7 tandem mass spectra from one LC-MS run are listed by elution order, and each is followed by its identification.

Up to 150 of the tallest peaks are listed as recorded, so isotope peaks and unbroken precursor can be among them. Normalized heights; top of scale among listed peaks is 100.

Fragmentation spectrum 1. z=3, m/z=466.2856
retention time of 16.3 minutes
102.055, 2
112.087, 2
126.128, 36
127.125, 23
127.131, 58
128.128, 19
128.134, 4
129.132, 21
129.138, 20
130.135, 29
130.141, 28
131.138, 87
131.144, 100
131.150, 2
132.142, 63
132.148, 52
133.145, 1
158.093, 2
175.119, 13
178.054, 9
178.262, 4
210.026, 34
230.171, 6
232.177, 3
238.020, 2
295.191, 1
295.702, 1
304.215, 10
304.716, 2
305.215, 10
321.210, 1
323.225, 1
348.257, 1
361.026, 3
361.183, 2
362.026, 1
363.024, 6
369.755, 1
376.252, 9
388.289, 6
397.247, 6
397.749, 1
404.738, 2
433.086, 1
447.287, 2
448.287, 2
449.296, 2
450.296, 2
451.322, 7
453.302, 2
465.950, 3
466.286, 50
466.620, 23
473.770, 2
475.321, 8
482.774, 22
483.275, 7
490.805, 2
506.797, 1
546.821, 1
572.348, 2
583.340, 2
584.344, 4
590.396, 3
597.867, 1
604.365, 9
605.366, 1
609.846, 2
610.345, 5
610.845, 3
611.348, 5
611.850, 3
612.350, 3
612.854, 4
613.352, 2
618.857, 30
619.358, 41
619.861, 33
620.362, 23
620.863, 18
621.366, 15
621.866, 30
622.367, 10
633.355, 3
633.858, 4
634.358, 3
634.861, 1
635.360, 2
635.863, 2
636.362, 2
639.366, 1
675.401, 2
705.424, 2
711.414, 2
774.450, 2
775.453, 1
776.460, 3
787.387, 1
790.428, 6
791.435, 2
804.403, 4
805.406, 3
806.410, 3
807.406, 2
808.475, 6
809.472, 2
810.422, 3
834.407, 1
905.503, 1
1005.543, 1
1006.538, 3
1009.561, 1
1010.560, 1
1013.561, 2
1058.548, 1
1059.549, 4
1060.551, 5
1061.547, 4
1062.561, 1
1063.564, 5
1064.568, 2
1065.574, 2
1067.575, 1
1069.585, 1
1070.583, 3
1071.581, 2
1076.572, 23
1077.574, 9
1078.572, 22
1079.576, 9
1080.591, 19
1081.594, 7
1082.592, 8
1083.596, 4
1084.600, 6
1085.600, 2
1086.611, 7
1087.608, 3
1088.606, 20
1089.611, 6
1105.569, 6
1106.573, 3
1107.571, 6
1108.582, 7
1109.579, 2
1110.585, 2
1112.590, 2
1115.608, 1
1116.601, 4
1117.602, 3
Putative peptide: (+304.21)-AVEADRK(+304.21) - 90%
Labelled peaks: 102.055 (imm E), 112.087 (imm R-NH3), 126.128 (reporter), 127.125 (reporter), 127.131 (reporter), 128.128 (reporter), 128.134 (reporter), 129.132 (reporter), 129.138 (reporter), 130.135 (reporter), 130.141 (reporter), 131.138 (reporter), 131.144 (reporter), 131.150 (reporter), 132.142 (reporter), 132.148 (reporter), 133.145 (reporter), 295.702 (y2-NH3++), 304.215 (y2++), 304.716 (y2++ isotope), 305.215 (tag ion), 348.257 (a1), 376.252 (b1), 397.247 (y4++), 397.749 (y4++ isotope), 451.322 (y1), 466.286 (precursor+++), 466.620 (precursor+++ isotope), 473.770 (b6++), 475.321 (b2), 590.396 (y2-NH3), 604.365 (b3), 605.366 (b3 isotope), 675.401 (b4), 705.424 (y3-NH3), 776.460 (y4-NH3), 790.428 (b5), 791.435 (b5 isotope), 905.503 (y5-NH3)

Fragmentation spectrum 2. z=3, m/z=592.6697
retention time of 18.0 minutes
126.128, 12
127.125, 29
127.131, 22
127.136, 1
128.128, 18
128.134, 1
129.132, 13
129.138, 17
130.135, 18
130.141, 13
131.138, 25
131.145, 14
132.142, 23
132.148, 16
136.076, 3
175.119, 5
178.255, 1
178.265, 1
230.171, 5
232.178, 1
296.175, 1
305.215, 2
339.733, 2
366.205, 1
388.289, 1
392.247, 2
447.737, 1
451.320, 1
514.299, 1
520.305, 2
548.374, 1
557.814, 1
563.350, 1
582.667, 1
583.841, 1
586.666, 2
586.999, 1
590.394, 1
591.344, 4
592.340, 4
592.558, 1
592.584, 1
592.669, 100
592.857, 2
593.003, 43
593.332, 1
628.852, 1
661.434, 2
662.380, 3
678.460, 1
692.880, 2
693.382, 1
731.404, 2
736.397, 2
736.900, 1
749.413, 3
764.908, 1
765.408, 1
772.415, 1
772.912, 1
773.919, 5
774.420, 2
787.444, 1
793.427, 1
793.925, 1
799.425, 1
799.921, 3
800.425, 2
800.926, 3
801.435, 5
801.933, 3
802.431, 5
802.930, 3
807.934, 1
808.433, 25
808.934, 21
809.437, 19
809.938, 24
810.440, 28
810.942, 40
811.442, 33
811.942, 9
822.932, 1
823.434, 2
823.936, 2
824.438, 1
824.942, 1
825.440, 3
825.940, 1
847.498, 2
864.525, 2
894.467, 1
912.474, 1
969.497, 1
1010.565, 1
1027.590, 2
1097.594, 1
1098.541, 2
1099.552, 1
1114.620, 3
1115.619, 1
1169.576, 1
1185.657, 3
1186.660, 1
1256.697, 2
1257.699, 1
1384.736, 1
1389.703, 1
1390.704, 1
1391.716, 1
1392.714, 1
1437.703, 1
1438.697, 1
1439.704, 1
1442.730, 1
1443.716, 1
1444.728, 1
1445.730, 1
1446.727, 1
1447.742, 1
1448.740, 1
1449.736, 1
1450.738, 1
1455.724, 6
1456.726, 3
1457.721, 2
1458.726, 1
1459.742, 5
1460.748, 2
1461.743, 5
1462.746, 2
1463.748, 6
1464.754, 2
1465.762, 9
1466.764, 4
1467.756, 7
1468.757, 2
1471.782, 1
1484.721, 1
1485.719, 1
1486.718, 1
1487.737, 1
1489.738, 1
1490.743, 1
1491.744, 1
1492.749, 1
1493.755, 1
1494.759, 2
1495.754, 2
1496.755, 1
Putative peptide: (+304.21)-SQAASYGEAK(+304.21)R - 99%
Labelled peaks: 126.128 (reporter), 127.125 (reporter), 127.131 (reporter), 127.136 (reporter), 128.128 (reporter), 128.134 (reporter), 129.132 (reporter), 129.138 (reporter), 130.135 (reporter), 130.141 (reporter), 131.138 (reporter), 131.145 (reporter), 132.142 (reporter), 132.148 (reporter), 136.076 (imm Y), 175.119 (y1), 305.215 (tag ion), 339.733 (y3++), 392.247 (b1), 514.299 (y6++), 520.305 (b2), 557.814 (y7++), 563.350 (a3), 586.666 (precursor-H2O+++), 586.999 (precursor-H2O+++ isotope), 590.394 (y2-NH3), 592.669 (precursor+++), 593.003 (precursor+++ isotope), 628.852 (y9++), 661.434 (y3-NH3), 662.380 (b4), 678.460 (y3), 692.880 (y10++), 693.382 (y10++ isotope), 731.404 (b5-H2O), 749.413 (b5), 847.498 (y5-NH3), 864.525 (y5), 894.467 (b6-H2O), 912.474 (b6), 969.497 (b7), 1010.565 (y6-NH3), 1027.590 (y6), 1097.594 (y7-NH3), 1098.541 (b8), 1099.552 (b8 isotope), 1114.620 (y7), 1115.619 (y7 isotope), 1169.576 (b9), 1185.657 (y8), 1186.660 (y8 isotope), 1256.697 (y9), 1257.699 (y9 isotope)

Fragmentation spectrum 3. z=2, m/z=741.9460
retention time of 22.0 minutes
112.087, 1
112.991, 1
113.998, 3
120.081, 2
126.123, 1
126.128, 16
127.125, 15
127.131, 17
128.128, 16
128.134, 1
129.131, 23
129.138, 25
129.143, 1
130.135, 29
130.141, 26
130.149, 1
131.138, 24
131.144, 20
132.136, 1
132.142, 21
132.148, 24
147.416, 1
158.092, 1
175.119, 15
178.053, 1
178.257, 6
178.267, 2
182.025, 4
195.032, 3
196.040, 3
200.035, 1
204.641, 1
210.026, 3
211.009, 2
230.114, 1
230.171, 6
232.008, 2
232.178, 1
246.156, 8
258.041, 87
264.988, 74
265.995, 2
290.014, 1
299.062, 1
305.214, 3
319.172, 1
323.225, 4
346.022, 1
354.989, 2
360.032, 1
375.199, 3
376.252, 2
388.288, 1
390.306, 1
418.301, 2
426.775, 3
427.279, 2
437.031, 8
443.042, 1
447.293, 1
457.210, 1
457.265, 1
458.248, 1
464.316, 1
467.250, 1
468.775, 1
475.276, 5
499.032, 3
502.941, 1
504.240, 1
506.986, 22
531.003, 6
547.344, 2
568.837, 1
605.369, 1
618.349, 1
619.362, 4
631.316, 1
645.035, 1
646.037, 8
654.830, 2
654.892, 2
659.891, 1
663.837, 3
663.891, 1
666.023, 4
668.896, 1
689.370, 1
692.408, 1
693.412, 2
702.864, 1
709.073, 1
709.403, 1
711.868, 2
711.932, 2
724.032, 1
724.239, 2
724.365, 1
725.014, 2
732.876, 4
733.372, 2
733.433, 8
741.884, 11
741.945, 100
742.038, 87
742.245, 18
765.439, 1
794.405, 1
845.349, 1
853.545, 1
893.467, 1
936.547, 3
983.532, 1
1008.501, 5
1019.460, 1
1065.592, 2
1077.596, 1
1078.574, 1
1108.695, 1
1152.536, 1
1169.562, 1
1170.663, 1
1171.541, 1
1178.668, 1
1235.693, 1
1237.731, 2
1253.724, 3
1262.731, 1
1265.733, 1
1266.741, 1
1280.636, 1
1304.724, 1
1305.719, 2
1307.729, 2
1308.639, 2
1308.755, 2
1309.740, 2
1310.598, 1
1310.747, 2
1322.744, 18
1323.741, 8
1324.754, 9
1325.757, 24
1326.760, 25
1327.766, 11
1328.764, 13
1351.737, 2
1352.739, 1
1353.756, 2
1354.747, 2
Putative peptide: (+304.21)-LEK(+304.21)EEAR - 90%
Labelled peaks: 112.087 (imm R-NH3), 126.123 (reporter), 126.128 (reporter), 127.125 (reporter), 127.131 (reporter), 128.128 (reporter), 128.134 (reporter), 129.131 (reporter), 129.138 (reporter), 129.143 (reporter), 130.135 (reporter), 130.141 (reporter), 131.138 (reporter), 131.144 (reporter), 132.136 (reporter), 132.142 (reporter), 132.148 (reporter), 158.092 (y1-NH3), 175.119 (y1), 246.156 (y2), 305.214 (tag ion), 375.199 (y3), 390.306 (a1), 418.301 (b1), 468.775 (y5++), 504.240 (y4), 547.344 (b2), 619.362 (b5++), 654.892 (b6++), 733.433 (precursor-NH3++), 741.945 (precursor++), 936.547 (y5), 1065.592 (y6), 1108.695 (b4), 1237.731 (b5), 1308.755 (b6)

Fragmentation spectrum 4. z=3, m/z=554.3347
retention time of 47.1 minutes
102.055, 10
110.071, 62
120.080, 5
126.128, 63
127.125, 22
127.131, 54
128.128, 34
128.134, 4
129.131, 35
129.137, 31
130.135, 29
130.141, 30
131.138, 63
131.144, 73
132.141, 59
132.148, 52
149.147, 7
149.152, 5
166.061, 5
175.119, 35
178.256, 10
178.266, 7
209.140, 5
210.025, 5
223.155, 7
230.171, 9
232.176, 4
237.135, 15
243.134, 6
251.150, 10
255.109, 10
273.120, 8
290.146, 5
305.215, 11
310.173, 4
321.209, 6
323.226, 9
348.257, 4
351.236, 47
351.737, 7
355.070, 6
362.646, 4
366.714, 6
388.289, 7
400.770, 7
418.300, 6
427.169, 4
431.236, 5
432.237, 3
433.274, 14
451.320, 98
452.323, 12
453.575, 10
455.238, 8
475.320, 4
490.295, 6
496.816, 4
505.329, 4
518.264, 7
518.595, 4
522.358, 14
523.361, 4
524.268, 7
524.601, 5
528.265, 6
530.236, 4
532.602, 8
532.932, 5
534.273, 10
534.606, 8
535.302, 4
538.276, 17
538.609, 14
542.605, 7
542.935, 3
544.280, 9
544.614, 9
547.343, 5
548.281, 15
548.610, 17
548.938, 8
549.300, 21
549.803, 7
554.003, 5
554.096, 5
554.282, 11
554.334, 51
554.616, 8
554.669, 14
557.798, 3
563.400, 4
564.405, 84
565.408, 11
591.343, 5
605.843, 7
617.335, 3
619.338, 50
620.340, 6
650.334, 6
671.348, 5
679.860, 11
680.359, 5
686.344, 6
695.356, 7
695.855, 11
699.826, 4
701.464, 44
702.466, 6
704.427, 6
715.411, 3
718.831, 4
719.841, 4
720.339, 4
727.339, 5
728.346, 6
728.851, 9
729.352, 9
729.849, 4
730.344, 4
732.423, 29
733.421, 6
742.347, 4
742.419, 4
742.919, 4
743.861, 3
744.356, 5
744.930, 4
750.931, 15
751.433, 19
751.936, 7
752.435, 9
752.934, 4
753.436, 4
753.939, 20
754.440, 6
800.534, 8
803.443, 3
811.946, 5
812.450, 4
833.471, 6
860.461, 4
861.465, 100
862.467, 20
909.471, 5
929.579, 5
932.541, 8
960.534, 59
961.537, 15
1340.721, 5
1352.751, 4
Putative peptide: (+304.21)-QGELEVHLK(+304.21) - 99%
Labelled peaks: 102.055 (imm E), 110.071 (imm H), 126.128 (reporter), 127.125 (reporter), 127.131 (reporter), 128.128 (reporter), 128.134 (reporter), 129.131 (reporter), 129.137 (reporter), 130.135 (reporter), 130.141 (reporter), 131.138 (reporter), 131.144 (reporter), 132.141 (reporter), 132.148 (reporter), 209.140 (int VH-CO), 223.155 (int HL-CO), 237.135 (int VH), 243.134 (int EL), 251.150 (int HL), 305.215 (tag ion), 351.236 (y3++), 351.737 (y3++ isotope), 400.770 (y4++), 433.274 (b1), 451.320 (y1), 452.323 (y1 isotope), 490.295 (b2), 549.300 (b7++), 549.803 (b7++ isotope), 554.334 (precursor+++), 554.669 (precursor+++ isotope), 564.405 (y2), 565.408 (y2 isotope), 591.343 (a3), 605.843 (b8++), 619.338 (b3), 620.340 (b3 isotope), 701.464 (y3), 702.466 (y3 isotope), 704.427 (a4), 732.423 (b4), 733.421 (b4 isotope), 800.534 (y4), 833.471 (a5), 861.465 (b5), 862.467 (b5 isotope), 929.579 (y5), 932.541 (a6), 960.534 (b6), 961.537 (b6 isotope)

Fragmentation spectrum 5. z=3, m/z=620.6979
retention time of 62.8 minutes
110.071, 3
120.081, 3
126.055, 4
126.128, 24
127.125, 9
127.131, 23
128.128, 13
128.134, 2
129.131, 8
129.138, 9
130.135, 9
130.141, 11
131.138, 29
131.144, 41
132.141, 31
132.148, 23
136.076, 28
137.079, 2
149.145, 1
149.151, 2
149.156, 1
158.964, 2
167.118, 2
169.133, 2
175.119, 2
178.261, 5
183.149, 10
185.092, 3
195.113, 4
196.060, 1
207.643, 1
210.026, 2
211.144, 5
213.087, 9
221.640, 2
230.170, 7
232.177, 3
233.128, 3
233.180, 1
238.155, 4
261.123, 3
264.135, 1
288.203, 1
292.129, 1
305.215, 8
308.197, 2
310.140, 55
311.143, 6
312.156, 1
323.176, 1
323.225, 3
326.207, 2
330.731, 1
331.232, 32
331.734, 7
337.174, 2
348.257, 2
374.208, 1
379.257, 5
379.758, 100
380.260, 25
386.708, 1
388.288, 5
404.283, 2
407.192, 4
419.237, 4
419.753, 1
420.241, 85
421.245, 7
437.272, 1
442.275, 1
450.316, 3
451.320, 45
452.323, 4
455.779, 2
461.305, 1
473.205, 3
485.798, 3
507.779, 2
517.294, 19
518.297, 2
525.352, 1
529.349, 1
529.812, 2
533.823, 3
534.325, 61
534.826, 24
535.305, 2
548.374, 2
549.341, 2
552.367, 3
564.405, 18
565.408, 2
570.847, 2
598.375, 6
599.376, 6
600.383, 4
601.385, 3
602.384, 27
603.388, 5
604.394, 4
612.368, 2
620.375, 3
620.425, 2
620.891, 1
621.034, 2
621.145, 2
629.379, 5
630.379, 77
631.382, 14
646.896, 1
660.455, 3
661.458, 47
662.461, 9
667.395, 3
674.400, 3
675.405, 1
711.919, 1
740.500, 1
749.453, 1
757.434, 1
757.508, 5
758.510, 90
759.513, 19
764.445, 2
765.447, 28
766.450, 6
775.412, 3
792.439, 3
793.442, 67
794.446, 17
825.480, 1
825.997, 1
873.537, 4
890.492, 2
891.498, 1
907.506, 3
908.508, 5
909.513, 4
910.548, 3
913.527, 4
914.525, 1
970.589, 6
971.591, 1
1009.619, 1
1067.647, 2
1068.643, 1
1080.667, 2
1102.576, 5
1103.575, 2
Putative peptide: (+304.21)-DPIYPPDPPIK(+304.21) - 99%
Labelled peaks: 126.128 (reporter), 127.125 (reporter), 127.131 (reporter), 128.128 (reporter), 128.134 (reporter), 129.131 (reporter), 129.138 (reporter), 130.135 (reporter), 130.141 (reporter), 131.138 (reporter), 131.144 (reporter), 132.141 (reporter), 132.148 (reporter), 136.076 (imm Y), 137.079 (imm Y isotope), 167.118 (int PP-CO), 183.149 (int PI-CO), 185.092 (int PD-CO), 195.113 (int PP), 211.144 (int PI), 213.087 (int PD), 233.128 (int YP-CO), 261.123 (int YP), 305.215 (tag ion), 308.197 (int PPI), 310.140 (int PPD), 311.143 (int PPD isotope), 331.232 (y3++), 331.734 (y3++ isotope), 374.208 (int PIY), 379.758 (y4++), 380.260 (y4++ isotope), 407.192 (int PPDP), 420.241 (b1), 421.245 (b1 isotope), 437.272 (y5++), 451.320 (y1), 452.323 (y1 isotope), 473.205 (int YPPD), 485.798 (y6++), 517.294 (b2), 518.297 (b2 isotope), 534.325 (y7++), 534.826 (y7++ isotope), 564.405 (y2), 565.408 (y2 isotope), 602.384 (a3), 603.388 (a3 isotope), 612.368 (b3-H2O), 630.379 (b3), 631.382 (b3 isotope), 661.458 (y3), 662.461 (y3 isotope), 711.919 (y10-H2O++), 740.500 (y4-H2O), 758.510 (y4), 759.513 (y4 isotope), 765.447 (a4), 766.450 (a4 isotope), 793.442 (b4), 794.446 (b4 isotope), 873.537 (y5), 890.492 (b5), 891.498 (b5 isotope), 970.589 (y6), 971.591 (y6 isotope), 1067.647 (y7), 1068.643 (y7 isotope), 1102.576 (b7), 1103.575 (b7 isotope)

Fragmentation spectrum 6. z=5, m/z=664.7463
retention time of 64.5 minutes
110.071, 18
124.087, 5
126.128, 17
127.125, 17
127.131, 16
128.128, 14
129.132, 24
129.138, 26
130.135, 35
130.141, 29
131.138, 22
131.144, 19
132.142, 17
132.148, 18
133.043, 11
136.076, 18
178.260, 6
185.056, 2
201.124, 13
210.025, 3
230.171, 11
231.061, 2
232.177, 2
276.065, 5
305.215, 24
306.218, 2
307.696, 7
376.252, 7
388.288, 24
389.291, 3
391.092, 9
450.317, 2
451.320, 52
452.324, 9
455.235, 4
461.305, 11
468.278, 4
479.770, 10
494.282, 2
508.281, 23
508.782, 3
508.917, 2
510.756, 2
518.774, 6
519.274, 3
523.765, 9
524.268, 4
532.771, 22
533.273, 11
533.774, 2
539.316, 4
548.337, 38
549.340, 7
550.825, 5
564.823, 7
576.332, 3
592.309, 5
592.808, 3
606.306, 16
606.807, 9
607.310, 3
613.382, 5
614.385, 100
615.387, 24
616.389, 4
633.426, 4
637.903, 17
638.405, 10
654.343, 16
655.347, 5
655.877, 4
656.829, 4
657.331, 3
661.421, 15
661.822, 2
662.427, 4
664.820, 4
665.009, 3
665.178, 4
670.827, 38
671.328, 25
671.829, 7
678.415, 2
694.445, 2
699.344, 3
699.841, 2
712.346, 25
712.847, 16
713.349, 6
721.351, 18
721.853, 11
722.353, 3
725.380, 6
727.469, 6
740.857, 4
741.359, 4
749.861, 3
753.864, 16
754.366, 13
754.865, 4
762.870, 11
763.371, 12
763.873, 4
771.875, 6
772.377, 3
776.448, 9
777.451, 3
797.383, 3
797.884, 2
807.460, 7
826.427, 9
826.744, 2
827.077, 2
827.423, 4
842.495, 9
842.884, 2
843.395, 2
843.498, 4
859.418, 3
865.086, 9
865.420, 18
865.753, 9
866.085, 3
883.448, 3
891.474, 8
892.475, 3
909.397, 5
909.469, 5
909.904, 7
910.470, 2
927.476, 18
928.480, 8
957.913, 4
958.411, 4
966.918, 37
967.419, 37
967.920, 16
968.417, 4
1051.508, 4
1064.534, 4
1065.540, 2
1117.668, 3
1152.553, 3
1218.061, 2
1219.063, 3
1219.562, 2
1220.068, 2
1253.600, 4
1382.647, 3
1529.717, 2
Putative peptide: (+304.21)-AYDATTHFETTC(+57.02)DDIK(+304.21)DIYK(+304.21) - 99%
Labelled peaks: 110.071 (imm H), 126.128 (reporter), 127.125 (reporter), 127.131 (reporter), 128.128 (reporter), 129.132 (reporter), 129.138 (reporter), 130.135 (reporter), 130.141 (reporter), 131.138 (reporter), 131.144 (reporter), 132.142 (reporter), 132.148 (reporter), 133.043 (imm C(cam)), 136.076 (imm Y), 231.061 (int DD), 276.065 (int C(+57.02)D), 305.215 (tag ion), 306.218 (tag ion isotope), 307.696 (y2++), 376.252 (b1), 391.092 (int C(+57.02)DD), 451.320 (y1), 452.324 (y1 isotope), 523.765 (b7-H2O++), 524.268 (b7-H2O++ isotope), 532.771 (b7++), 533.273 (b7++ isotope), 533.774 (b7++ 2nd isotope), 539.316 (b2), 548.337 (int K(+304.21)D), 549.340 (int K(+304.21)D isotope), 606.306 (b8++), 606.807 (b8++ isotope), 607.310 (b8++ 2nd isotope), 614.385 (y2), 615.387 (y2 isotope), 616.389 (y2 2nd isotope), 637.903 (y5++), 638.405 (y5++ isotope), 654.343 (b3), 655.347 (b3 isotope), 661.421 (int DIK(+304.21)), 661.822 (b9-H2O++), 662.427 (int DIK(+304.21) isotope), 670.827 (b9++), 671.328 (b9++ isotope), 671.829 (b9++ 2nd isotope), 694.445 (y6++), 712.346 (b10-H2O++), 712.847 (b10-H2O++ isotope), 713.349 (b10-H2O++ 2nd isotope), 721.351 (b10++), 721.853 (b10++ isotope), 722.353 (b10++ 2nd isotope), 725.380 (b4), 727.469 (y3), 762.870 (b11-H2O++), 763.371 (b11-H2O++ isotope), 763.873 (b11-H2O++ 2nd isotope), 771.875 (b11++), 772.377 (b11++ isotope), 776.448 (int DDIK(+304.21)), 777.451 (int DDIK(+304.21) isotope), 826.427 (b5), 826.744 (b16+++), 827.077 (b16+++ isotope), 827.423 (b5 isotope), 842.495 (y4), 842.884 (b12-H2O++), 843.498 (y4 isotope), 865.086 (b17+++), 865.420 (b17+++ isotope), 865.753 (b17+++ 2nd isotope), 866.085 (b17+++ 3rd isotope), 909.397 (b13++), 909.469 (b6-H2O), 909.904 (b13++ isotope), 910.470 (b6-H2O isotope), 927.476 (b6), 928.480 (b6 isotope), 957.913 (b14-H2O++), 958.411 (b14-H2O++ isotope), 966.918 (b14++), 967.419 (b14++ isotope), 967.920 (b14++ 2nd isotope), 968.417 (b14++ 3rd isotope), 1064.534 (b7), 1065.540 (b7 isotope)

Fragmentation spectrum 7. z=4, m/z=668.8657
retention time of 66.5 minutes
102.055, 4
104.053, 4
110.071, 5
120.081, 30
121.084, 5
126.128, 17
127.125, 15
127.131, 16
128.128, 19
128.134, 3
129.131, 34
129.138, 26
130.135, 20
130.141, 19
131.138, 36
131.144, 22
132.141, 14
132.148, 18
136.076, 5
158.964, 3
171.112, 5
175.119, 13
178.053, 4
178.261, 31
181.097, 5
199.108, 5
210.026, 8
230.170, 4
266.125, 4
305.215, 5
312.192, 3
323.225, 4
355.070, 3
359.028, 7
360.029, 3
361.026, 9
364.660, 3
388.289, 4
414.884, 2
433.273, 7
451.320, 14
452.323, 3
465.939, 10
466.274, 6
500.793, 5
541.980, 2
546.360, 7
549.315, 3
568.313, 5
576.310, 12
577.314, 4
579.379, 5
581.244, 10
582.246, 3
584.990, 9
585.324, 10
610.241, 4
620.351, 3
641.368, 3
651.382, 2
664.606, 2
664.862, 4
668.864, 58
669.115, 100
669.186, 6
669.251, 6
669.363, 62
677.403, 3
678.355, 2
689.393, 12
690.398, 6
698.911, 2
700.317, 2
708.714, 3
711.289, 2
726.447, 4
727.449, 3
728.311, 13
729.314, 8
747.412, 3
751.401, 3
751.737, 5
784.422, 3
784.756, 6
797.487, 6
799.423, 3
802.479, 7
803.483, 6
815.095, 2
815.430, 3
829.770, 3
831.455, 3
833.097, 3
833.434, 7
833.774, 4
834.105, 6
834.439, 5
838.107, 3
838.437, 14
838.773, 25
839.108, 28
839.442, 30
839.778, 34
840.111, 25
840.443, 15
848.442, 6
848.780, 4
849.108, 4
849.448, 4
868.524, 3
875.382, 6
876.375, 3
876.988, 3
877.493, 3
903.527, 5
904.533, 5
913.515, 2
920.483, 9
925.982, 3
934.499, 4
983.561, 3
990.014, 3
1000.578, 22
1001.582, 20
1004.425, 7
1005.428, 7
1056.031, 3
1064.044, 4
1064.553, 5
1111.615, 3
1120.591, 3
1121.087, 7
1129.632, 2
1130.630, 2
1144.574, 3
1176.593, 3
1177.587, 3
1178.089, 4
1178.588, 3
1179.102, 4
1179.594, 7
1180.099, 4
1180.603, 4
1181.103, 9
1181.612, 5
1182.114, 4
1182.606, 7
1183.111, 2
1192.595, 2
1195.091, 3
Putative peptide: (+304.21)-QLMQDELDRK(+304.21)EEQVFR - 99%
Labelled peaks: 102.055 (imm E), 104.053 (imm M), 120.081 (imm F), 121.084 (imm F isotope), 126.128 (reporter), 127.125 (reporter), 127.131 (reporter), 128.128 (reporter), 128.134 (reporter), 129.131 (reporter), 129.138 (reporter), 130.135 (reporter), 130.141 (reporter), 131.138 (reporter), 131.144 (reporter), 132.141 (reporter), 132.148 (reporter), 175.119 (y1), 305.215 (tag ion), 433.273 (b1), 465.939 (y8+++), 466.274 (y8+++ isotope), 541.980 (y10+++), 546.360 (b2), 549.315 (y4), 584.990 (y11+++), 585.324 (y11+++ isotope), 620.351 (y7++), 664.606 (precursor-NH3++++), 664.862 (precursor-NH3++++ isotope), 668.864 (precursor++++), 669.115 (precursor++++ isotope), 669.363 (precursor++++ 2nd isotope), 677.403 (b3), 678.355 (y5), 689.393 (y8-H2O++), 708.714 (b12+++), 747.412 (y9-NH3++), 751.401 (b13+++), 751.737 (b13+++ isotope), 784.422 (b14+++), 784.756 (b14+++ isotope), 876.988 (y11++), 877.493 (y11++ isotope), 920.483 (b5), 925.982 (y12-NH3++), 934.499 (y12++), 990.014 (y13-NH3++), 1064.044 (y14++), 1064.553 (y14++ isotope), 1120.591 (y15++), 1121.087 (y15++ isotope)

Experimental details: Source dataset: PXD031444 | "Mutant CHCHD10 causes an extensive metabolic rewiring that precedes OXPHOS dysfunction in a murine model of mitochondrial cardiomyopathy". Sample organism: Mus musculus. Recorded for this sample: material: heart. The digestion used trypsin. How were the spectra acquired? On Orbitrap Fusion Lumos, using HCD.